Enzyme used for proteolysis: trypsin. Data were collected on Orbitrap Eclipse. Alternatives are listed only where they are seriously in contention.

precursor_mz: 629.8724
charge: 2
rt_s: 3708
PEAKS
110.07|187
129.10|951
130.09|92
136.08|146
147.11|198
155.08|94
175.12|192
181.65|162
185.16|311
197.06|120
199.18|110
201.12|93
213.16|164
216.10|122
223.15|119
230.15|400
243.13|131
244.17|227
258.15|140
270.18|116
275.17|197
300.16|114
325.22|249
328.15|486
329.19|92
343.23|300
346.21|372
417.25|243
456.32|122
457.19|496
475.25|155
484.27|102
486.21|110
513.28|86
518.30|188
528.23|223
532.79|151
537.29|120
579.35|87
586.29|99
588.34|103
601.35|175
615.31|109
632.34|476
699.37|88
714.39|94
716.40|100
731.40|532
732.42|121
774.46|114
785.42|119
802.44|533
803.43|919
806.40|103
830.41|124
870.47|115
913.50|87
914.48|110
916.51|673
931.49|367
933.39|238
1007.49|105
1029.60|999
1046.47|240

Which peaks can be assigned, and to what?
  129.10 y1-H2O
  130.09 y1-NH3
  147.11 y1
  201.12 y2-NH3
  230.15 b2
  325.22 b3-H2O
  343.23 b3
  346.21 y3
  456.32 b4
  475.25 y4
  579.35 y10^2
  588.34 y5
  699.37 y6-NH3
  716.40 y6
  785.42 y7-H2O
  803.43 y7
  916.51 y8
  1029.60 y9

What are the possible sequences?
  TKLLSQLEQAK	95%